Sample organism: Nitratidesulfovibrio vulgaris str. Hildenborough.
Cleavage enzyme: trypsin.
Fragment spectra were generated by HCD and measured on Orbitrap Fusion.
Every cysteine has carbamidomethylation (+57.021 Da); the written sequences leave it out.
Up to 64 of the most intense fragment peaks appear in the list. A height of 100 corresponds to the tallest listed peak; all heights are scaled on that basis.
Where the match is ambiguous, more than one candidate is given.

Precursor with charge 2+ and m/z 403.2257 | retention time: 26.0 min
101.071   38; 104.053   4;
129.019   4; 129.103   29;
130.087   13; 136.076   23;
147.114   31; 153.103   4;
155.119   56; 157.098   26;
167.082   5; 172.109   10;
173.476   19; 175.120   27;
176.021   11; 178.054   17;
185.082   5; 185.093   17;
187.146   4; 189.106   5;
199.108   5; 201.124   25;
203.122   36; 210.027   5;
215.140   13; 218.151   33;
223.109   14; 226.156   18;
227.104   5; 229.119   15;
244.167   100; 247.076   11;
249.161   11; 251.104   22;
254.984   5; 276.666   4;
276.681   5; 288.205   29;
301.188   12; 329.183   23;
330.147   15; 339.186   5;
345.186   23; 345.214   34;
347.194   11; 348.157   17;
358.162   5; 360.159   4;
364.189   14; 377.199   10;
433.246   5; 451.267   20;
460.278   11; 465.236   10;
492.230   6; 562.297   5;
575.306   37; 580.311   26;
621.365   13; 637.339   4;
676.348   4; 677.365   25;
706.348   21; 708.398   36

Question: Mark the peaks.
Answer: [(147.114, "y1"), (244.167, "y2"), (345.214, "y3"), (621.365, "y5"), (708.398, "y6"), (185.093, "b2"), (348.157, "b3"), (129.103, "y1-H2O"), (130.087, "y1-NH3"), (226.156, "y2-H2O"), (167.082, "b2-H2O"), (330.147, "b3-H2O"), (157.098, "a2"), (364.189, "internal SYI"), (465.236, "internal SYIT"), (136.076, "imm. Y")]

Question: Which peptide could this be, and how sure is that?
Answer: PSYITPK [0.99]

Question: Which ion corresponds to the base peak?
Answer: The m/z 244.167 peak is y2, meaning the last 2 residues (PK), charge 1+.

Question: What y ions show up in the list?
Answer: y1, y2, y3, y5 and y6.

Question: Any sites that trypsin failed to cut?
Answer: No site was missed.